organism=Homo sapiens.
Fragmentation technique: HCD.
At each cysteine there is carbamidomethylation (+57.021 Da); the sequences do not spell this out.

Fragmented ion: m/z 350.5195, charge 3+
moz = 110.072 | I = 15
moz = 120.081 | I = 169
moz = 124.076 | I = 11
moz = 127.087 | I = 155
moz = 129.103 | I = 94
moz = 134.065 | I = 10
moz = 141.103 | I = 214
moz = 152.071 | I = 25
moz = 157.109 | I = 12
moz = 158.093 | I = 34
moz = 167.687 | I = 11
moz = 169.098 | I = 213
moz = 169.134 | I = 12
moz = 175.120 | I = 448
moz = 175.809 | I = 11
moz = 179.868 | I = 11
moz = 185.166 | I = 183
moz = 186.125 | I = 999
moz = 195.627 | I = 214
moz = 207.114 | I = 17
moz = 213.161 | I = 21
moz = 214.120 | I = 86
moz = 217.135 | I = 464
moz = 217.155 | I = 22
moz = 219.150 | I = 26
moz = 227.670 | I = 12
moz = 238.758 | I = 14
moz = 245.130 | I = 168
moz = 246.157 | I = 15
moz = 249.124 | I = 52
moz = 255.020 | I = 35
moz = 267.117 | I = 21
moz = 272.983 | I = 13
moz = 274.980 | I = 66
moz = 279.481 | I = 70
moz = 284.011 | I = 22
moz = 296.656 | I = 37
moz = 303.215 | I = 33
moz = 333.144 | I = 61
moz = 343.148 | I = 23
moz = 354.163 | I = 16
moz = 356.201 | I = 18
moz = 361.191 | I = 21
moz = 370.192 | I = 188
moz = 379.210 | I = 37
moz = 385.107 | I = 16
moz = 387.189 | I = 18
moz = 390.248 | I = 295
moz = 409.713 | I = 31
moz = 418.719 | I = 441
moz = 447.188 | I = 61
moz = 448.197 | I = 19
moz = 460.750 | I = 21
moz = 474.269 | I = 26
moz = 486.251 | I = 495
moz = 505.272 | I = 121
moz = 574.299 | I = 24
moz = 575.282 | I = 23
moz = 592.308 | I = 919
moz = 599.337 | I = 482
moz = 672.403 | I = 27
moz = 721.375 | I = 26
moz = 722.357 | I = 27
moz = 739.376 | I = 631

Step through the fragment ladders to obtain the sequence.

Precursor record: m/z 350.5195 | charge 3+ | neutral mass 1048.537 Da.

Take water plus a proton (19.018) as the start and read the y series from the C-terminus:
y1 175.120: +156.102 = R
y2 303.215: +128.095 = K
y3 390.248: +87.033 = S
y4 505.272: +115.024 = D
y5 592.308: +87.036 = S
y6 739.376: +147.068 = F
From the final y ion to the whole peptide (MH+): 310.17 = an open gap

The steps fix <310.17>FSDSKR, where a mass stands for residues that they leave open.

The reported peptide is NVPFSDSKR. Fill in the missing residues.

310.17: NVP, 310.164 by calculation
The peptide's calculated mass is 1048.530 Da.

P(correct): 0.99
Marked peaks:
m/z 186.125: a2
m/z 592.308: y5
m/z 739.376: y6
m/z 217.135: internal PF-CO
m/z 175.120: y1
m/z 418.719: y7²⁺
m/z 390.248: y3
m/z 195.627: y3²⁺
m/z 370.192: y6²⁺
m/z 120.081: imm F
m/z 245.130: internal PF
m/z 505.272: y4
m/z 214.120: b2
m/z 279.481: y7³⁺
m/z 447.188: internal PFSD
m/z 296.656: y5²⁺
m/z 158.093: y1-NH3
m/z 303.215: y2
m/z 409.713: y7-H2O²⁺
m/z 722.357: y6-NH3
m/z 574.299: y5-H2O
m/z 575.282: y5-NH3
m/z 361.191: y6-H2O²⁺
m/z 157.109: y1-H2O